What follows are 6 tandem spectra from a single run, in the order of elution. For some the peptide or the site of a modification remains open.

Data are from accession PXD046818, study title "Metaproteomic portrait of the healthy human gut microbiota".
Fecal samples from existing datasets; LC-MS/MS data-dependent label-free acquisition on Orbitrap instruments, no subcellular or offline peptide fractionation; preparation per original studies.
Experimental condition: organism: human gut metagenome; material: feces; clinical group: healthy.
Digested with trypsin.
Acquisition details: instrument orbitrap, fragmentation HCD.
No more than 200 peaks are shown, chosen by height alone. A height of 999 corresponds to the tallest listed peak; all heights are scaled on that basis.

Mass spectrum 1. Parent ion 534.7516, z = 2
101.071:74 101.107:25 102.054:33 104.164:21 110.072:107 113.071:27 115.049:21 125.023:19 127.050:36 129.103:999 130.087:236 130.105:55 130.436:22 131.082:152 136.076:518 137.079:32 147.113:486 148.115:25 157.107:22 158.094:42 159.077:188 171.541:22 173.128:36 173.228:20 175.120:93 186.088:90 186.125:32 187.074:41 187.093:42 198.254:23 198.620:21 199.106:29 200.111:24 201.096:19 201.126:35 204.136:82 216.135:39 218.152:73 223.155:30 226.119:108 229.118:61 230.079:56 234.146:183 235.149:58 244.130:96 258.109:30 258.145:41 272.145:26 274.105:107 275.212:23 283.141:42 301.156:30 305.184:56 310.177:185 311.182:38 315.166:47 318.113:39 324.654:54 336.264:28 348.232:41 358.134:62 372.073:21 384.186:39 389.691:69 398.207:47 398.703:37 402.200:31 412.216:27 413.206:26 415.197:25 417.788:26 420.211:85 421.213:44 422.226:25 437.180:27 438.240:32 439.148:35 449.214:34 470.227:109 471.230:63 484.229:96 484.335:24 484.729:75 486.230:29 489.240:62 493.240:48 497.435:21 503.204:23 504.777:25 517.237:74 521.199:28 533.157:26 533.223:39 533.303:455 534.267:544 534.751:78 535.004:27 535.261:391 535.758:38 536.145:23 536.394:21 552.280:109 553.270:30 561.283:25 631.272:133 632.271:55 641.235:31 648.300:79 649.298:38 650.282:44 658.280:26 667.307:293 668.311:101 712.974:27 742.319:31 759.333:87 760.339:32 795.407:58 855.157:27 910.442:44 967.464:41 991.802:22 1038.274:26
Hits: {"TGDKN[Deamidated]NQYK": "likely, 80%", "TGDKNN[Deamidated]QYK": "long shot, 15%"}
Ion assignments (best match): 129.103: y1-H2O | 534.267: y4-H2O | 136.076: immonium Y | 147.113: y1 | 667.307: y5 | 130.087: y1-NH3 | 159.077: b2 | 310.177: y2 | 131.082: a2 | 631.272: b6 | 552.280: y4 | 274.105: b3 | 668.311: y5 isotope | 484.229: y8++ | 244.130: DK internal | 759.333: b7 | 534.751: parent++ | 484.729: y8++ isotope | 517.237: b5 | 101.071: immonium Q | 389.691: y6-NH3++ | 795.407: y6 | 230.079: N[Deamidated]N internal | 632.271: b6 isotope | 130.105: y1-H2O isotope | 398.207: y6++ | 910.442: y7 | 650.282: y5-NH3 | 967.464: y8 | 216.135: DK-CO internal | 384.186: b4-H2O | 311.182: y2 isotope | 438.240: y3 | 137.079: immonium Y isotope | 760.339: b7 isotope | 402.200: b4 | 486.230: KN[Deamidated]NQ internal | 521.199: N[Deamidated]NQY internal | 101.107: immonium K | 148.115: y1 isotope

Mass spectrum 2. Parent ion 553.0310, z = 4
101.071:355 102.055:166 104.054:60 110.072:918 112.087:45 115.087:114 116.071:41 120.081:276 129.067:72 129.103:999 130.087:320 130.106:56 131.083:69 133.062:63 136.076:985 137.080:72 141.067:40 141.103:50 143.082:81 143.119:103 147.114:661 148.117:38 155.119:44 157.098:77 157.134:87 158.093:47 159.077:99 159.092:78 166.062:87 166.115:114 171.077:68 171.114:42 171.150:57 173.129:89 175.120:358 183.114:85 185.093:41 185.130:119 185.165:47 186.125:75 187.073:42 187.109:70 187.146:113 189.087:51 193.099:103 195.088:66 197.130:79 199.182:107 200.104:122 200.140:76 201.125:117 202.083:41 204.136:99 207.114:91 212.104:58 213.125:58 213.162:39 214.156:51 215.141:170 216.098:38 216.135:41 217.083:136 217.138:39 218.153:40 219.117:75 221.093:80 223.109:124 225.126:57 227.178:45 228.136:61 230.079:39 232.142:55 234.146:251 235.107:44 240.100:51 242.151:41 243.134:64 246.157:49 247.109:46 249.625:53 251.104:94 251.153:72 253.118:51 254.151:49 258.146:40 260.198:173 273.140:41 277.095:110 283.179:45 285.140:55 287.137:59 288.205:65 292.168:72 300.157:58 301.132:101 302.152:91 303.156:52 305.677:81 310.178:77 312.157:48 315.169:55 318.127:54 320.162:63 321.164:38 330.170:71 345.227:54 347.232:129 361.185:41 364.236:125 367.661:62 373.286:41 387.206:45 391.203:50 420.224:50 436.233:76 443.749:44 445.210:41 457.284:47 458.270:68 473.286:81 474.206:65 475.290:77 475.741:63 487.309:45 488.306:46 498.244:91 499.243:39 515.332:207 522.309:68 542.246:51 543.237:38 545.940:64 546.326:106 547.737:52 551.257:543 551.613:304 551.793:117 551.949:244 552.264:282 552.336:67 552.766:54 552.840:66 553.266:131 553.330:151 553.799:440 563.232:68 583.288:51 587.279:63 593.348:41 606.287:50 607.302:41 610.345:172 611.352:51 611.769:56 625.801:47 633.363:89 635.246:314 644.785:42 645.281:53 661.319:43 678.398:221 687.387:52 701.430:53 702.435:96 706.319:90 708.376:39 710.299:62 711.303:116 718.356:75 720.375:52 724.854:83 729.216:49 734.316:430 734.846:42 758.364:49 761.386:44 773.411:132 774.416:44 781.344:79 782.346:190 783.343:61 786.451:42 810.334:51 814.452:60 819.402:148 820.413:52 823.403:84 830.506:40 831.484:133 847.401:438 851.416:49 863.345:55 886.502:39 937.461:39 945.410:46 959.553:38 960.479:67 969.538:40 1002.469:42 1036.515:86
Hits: {"LIHGTADDNVHFQQSAQISK": "near certain, 99%"}
Precursor mass error: +1.2 ppm
Ion assignments: 129.103: y1-H2O | 110.072: immonium H | 147.114: y1 | 101.071: immonium Q | 130.087: y1-NH3 | 120.081: immonium F | 234.146: y2 | 347.232: y3 | 364.236: b3 | 199.182: a2 | 546.326: y5 | 633.363: y6 | 1036.515: b10 | 823.403: b8 | 724.854: b13++ | 475.290: y4 | 436.233: y8-H2O++ | 458.270: y4-NH3 | 522.309: b5 | 287.137: QSA internal | 130.106: y1-H2O isotope | 457.284: y4-H2O | 227.178: b2 | 216.135: y2-H2O | 593.348: b6 | 708.376: b7 | 148.117: y1 isotope

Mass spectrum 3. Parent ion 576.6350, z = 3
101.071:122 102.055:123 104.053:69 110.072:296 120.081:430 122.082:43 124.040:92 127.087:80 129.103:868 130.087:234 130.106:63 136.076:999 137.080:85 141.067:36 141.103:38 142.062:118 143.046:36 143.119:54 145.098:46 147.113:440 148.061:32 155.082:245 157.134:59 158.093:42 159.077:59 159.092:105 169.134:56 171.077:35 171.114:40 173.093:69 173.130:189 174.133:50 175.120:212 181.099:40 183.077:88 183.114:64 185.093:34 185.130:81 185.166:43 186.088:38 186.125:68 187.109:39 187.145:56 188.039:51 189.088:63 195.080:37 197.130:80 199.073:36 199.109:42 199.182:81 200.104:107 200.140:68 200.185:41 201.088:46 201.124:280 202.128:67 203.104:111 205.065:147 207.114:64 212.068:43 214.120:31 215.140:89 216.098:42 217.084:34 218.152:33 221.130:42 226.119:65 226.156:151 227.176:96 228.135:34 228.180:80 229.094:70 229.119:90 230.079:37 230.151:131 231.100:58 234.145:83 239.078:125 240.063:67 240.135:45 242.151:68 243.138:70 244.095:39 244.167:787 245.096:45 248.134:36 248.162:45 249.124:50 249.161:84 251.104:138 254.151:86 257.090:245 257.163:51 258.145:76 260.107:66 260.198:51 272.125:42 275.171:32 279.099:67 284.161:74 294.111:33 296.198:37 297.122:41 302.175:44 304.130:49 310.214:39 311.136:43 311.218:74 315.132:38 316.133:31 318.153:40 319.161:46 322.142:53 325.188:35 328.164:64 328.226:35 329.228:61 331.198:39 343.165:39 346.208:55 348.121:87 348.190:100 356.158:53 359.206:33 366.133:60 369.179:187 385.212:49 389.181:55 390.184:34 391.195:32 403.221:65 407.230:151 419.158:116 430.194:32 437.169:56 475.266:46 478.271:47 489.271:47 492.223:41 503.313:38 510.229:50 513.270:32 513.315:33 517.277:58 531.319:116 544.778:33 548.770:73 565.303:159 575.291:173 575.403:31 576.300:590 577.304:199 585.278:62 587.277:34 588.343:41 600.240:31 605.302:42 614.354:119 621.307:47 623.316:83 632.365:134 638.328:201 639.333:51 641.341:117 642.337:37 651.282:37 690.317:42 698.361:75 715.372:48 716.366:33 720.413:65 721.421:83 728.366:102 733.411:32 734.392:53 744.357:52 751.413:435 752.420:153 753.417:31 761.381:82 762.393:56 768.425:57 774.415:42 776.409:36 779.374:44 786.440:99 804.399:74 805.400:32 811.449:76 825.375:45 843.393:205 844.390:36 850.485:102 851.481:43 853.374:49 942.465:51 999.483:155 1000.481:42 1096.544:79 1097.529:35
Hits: {"NKTALTPGVDYSAYPK as its M+3 isotope": "very likely, 85%", "N[Deamidated]KTALTPGVDYSAYPK as its M+2 isotope": "long shot, 15%"}
Ion assignments (best match): 136.076: immonium Y | 129.103: y1-H2O | 244.167: y2 | 147.113: y1 | 130.087: y1-NH3 | 843.393: y7 | 369.179: PGVD internal | 565.303: y5 | 999.483: y9 | 226.156: y2-H2O | 407.230: y3 | 728.366: y6 | 348.121: DYS-H2O internal | 254.151: PGV internal | 137.080: immonium Y isotope | 1096.544: y10 | 548.770: y10++ | 226.119: b2-NH3 | 130.106: y1-H2O isotope | 366.133: DYS internal | 437.169: DYSA internal | 322.142: YSA internal | 942.465: y8 | 304.130: YSA-H2O internal | 478.271: y4 | 825.375: y7-H2O | 272.125: GVD internal | 1000.481: y9 isotope | 844.390: y7 isotope

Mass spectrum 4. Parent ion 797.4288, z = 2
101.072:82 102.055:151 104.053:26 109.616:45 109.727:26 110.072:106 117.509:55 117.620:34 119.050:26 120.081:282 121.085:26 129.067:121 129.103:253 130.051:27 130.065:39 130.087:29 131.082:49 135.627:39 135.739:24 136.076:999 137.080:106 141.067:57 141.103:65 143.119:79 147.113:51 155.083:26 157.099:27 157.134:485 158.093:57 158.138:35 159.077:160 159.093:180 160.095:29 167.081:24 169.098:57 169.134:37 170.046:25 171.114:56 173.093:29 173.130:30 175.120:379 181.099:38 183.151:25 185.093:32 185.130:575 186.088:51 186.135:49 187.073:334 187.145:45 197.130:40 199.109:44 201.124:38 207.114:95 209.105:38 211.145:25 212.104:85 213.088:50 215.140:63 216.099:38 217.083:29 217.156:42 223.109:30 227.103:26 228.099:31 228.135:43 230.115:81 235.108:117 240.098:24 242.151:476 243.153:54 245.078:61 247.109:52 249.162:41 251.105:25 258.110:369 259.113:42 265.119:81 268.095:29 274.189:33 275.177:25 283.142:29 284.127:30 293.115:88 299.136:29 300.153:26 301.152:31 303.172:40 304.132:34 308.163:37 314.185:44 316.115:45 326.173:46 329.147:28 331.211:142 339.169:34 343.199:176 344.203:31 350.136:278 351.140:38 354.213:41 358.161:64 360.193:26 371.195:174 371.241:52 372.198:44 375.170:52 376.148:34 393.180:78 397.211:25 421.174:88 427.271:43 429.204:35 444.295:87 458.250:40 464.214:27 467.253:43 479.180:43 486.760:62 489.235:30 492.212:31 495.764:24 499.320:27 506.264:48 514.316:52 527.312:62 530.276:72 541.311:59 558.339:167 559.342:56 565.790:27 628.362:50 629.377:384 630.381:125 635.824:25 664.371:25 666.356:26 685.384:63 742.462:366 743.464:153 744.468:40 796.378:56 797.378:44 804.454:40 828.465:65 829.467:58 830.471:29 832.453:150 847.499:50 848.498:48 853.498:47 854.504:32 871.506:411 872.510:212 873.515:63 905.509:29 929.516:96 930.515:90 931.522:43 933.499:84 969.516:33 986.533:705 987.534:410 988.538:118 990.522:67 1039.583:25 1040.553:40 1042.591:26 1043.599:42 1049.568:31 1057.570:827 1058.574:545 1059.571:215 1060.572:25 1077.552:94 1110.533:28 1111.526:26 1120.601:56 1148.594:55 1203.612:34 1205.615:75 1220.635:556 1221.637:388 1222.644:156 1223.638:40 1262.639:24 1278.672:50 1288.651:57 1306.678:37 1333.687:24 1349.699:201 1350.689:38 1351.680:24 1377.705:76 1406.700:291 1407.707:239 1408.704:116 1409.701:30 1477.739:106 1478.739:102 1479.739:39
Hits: {"RAWITGFTGSAGTAVV": "very likely, 90%"}
Precursor mass error: +7.5 ppm
Ion assignments: 120.081: immonium F | 1349.699: a14 | 159.093: immonium W | 832.453: b7 | 1077.552: b10 | 933.499: b8 | 1377.705: b14 | 1205.615: b12 | 530.276: b10-H2O++ | 990.522: b9 | 685.384: b6 | 486.760: b9-H2O++ | 527.312: b4 | 1288.651: b13-H2O | 1120.601: a11 | 1148.594: b11 | 628.362: b5 | 467.253: b8++ | 217.156: y2 | 458.250: b8-H2O++ | 804.454: a7 | 905.509: a8 | 160.095: immonium W isotope | 565.790: b11-H2O++ | 499.320: a4 | 121.085: immonium F isotope | 495.764: b9++

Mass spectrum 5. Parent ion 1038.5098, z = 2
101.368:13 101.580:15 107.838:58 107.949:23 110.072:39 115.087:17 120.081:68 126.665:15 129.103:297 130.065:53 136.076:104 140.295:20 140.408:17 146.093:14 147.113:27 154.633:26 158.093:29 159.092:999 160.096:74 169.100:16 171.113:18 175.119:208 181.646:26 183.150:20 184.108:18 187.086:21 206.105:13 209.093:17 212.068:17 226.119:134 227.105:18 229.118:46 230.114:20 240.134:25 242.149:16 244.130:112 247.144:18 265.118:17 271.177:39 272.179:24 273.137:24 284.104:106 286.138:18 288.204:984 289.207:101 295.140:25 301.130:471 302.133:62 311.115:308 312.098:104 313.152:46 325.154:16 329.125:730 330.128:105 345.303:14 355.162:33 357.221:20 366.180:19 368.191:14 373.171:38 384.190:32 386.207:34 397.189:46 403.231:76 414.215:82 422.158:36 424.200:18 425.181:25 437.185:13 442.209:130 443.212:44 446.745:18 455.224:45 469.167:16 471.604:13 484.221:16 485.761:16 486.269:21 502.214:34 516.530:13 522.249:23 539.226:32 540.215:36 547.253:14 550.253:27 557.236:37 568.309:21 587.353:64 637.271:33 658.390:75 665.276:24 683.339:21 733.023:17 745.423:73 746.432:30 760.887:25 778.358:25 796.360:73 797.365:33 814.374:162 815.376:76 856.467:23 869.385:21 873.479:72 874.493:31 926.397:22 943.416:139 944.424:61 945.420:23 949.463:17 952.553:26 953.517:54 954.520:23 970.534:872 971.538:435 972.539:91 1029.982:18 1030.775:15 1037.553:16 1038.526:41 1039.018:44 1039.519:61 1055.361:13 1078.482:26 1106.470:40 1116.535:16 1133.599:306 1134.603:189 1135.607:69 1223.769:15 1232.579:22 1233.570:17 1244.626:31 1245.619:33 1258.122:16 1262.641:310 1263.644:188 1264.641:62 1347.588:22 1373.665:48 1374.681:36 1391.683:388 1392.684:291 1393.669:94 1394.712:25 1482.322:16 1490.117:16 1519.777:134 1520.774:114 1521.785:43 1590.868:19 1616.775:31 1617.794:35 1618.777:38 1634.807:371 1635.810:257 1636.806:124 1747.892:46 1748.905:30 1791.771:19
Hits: {"[Formyl]-NWIDKEEYPQSAAIDLR": "likely, 70%"}
Ion assignments: 159.092: immonium W | 288.204: y2 | 970.534: y9 | 329.125: b2 | 301.130: a2 | 971.538: y9 isotope | 1391.683: y12 | 1634.807: y14 | 1262.641: y11 | 311.115: b2-H2O | 1133.599: y10 | 1392.684: y12 isotope | 1635.810: y14 isotope | 175.119: y1 | 1134.603: y10 isotope | 1263.644: y11 isotope | 814.374: b6 | 943.416: b7 | 1519.777: y13 | 226.119: PQ internal | 442.209: b3 | 1636.806: y14 2nd isotope | 1520.774: y13 isotope | 244.130: DK internal | 330.128: b2 isotope | 312.098: b2-NH3 | 136.076: immonium Y | 289.207: y2 isotope | 972.539: y9 2nd isotope | 414.215: a3 | 403.231: y3 | 815.376: b6 isotope | 658.390: y6 | 160.096: immonium W isotope | 745.423: y7 | 796.360: b6-H2O | 873.479: y8 | 1135.607: y10 2nd isotope | 587.353: y5 | 1264.641: y11 2nd isotope | 302.133: a2 isotope | 944.424: b7 isotope | 1373.665: y12-H2O | 229.118: ID internal | 313.152: PQS internal | 1747.892: y15 | 455.224: PQSAA internal | 443.212: b3 isotope | 1521.785: y13 2nd isotope | 271.177: y2-NH3 | 373.171: DKE internal | 557.236: b4 | 422.158: EEY internal | 1374.681: y12-H2O isotope | 540.215: b4-NH3 | 1617.794: y14-NH3 | 386.207: y3-NH3 | 502.214: DKEE internal | 797.365: b6-H2O isotope | 1245.619: y11-NH3 | 355.162: DKE-H2O internal | 539.226: b4-H2O | 384.190: PQSA internal | 1244.626: y11-H2O | 1748.905: y15 isotope | 746.432: y7 isotope | 158.093: y1-NH3 | 550.253: KEEY internal | 425.181: b3-NH3 | 295.140: PQS-H2O internal | 945.420: b7 2nd isotope | 926.397: b7-NH3 | 568.309: PQSAAI internal | 230.114: SAA internal | 424.200: b3-H2O

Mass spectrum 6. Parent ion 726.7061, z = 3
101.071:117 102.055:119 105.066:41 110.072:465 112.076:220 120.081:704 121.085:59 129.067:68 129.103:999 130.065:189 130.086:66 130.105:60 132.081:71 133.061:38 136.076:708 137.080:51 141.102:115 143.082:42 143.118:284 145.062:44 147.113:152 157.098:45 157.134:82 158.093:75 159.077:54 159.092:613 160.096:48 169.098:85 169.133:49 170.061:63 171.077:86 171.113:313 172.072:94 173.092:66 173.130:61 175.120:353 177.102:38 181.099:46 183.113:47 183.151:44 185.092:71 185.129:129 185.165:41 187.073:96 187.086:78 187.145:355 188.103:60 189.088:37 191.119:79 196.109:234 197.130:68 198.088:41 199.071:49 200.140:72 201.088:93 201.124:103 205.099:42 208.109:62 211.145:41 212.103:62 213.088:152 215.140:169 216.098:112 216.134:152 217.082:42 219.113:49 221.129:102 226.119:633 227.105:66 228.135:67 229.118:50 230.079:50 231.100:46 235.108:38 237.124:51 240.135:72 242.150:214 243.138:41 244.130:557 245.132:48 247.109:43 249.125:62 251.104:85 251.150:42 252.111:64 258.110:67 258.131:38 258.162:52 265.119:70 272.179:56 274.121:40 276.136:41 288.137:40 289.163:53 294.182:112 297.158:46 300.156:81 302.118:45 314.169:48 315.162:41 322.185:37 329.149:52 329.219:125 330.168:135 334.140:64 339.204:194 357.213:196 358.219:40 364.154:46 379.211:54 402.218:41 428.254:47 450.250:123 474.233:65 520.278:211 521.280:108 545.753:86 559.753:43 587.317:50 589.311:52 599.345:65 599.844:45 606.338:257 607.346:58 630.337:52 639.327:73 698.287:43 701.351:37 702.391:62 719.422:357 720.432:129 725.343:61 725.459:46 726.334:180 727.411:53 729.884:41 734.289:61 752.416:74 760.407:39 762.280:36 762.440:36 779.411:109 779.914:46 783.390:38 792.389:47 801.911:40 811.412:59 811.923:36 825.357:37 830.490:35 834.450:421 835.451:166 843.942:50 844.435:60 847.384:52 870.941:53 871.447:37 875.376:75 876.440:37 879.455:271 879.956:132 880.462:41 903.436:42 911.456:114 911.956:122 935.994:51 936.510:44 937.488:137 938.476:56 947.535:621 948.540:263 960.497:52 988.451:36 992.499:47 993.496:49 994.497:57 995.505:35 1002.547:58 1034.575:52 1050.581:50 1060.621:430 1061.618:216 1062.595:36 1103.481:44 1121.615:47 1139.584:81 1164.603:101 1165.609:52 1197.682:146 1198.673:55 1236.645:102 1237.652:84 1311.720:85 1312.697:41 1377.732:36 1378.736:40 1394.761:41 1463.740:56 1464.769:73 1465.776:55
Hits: {"SK[Formyl]IAEYM[Oxidation]NHLIDIGVAGFR": "toss-up, 55%", "[Formyl]-SKIAEYM[Oxidation]NHLIDIGVAGFR": "long shot, 25%", "S[Formyl]KIAEYM[Oxidation]NHLIDIGVAGFR": "long shot, 5%"}
Ion assignments (best match): 129.103: GV-CO internal | 136.076: immonium Y | 120.081: immonium F | 226.119: b2-H2O | 947.535: y9 | 244.130: b2 | 110.072: immonium H | 1060.621: y10 | 834.450: y8 | 719.422: y7 | 175.120: y1 | 171.113: IG internal | 143.118: IG-CO internal | 879.455: y16-CH4SO++ | 948.540: y9 isotope | 606.338: y6 | 1061.618: y10 isotope | 357.213: b3 | 339.204: b3-H2O | 835.451: y8 isotope | 216.134: a2 | 1197.682: y11 | 879.956: y16-CH4SO++ isotope | 185.129: IA internal | 720.432: y7 isotope | 329.219: a3 | 450.250: y4 | 911.956: y16++ isotope | 102.055: immonium E | 101.071: AG-CO internal | 911.456: y16++ | 779.411: y14-CH4SO++ | 201.124: ID-CO internal | 201.088: AE internal | 1311.720: y12 | 157.134: IA-CO internal | 158.093: y1-NH3 | 129.067: AG internal | 228.135: GVA internal | 227.105: b2-NH3 | 173.092: AE-CO internal | 599.345: y11++ | 252.111: NH internal | 702.391: y7-NH3 | 130.105: GV-CO internal isotope | 811.412: y14++ | 121.085: immonium F isotope | 607.346: y6 isotope | 379.211: y3 | 589.311: y6-NH3 | 137.080: immonium Y isotope | 229.118: ID internal | 993.496: b18-H2O++ | 245.132: b2 isotope | 314.169: IAE internal | 428.254: b4 | 364.154: AEY internal | 779.914: y14-CH4SO++ isotope | 599.844: y11++ isotope | 157.098: GV internal | 559.753: b9++ | 205.099: GF internal | 251.150: HL internal | 1394.761: y13-CH4SO | 729.884: y13++ | 880.462: y16-CH4SO++ 2nd isotope | 276.136: AGF internal | 358.219: b3 isotope | 177.102: GF-CO internal | 322.185: y2